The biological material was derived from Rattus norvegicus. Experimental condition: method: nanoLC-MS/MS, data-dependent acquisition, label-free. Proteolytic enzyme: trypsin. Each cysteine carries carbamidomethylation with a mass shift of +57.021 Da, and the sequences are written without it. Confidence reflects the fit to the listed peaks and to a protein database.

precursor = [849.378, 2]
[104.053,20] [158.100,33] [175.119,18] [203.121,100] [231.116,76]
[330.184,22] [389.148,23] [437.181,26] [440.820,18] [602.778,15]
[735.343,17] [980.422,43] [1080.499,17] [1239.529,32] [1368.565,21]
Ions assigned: 175.119 -> y1, 735.343 -> y6, 980.422 -> y8, 1239.529 -> y10, 1368.565 -> y11, 231.116 -> b2, 330.184 -> b3, 203.121 -> a2, 389.148 -> internal-VEC, 104.053 -> imm M
Assignment: MVVECVMNN(deam)AICTR
Conf.: unlikely
Precursor neutral mass: 1696.741 Da